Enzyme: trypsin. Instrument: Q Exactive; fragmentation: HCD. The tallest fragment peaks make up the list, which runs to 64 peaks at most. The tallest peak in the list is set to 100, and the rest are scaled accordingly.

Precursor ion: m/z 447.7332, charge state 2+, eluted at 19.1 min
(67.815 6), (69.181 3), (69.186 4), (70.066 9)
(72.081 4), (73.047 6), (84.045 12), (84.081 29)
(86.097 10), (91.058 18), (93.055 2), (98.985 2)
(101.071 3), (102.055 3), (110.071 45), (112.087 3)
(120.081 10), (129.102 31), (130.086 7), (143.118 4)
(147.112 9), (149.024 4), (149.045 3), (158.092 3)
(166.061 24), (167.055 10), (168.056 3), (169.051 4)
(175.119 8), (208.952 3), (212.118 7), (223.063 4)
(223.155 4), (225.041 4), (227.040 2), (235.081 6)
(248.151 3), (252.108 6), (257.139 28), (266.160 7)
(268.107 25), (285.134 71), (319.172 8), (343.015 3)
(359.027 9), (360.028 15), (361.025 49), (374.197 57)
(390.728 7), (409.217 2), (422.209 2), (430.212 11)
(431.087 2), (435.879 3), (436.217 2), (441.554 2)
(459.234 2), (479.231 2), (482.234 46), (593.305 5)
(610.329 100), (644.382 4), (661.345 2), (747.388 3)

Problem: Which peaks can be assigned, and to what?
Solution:
84.081 → imm. K-NH3
110.071 → imm. H
112.087 → imm. R-NH3
120.081 → imm. F
158.092 → y1-NH3
175.119 → y1
257.139 → a2
266.160 → int(HK)
285.134 → b2
319.172 → y3
374.197 → y6++
436.217 → int(KYSG)
482.234 → y4
593.305 → y5-NH3
610.329 → y5
747.388 → y6

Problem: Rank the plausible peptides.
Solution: FHKYSGR (0.98)

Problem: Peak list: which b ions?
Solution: b2.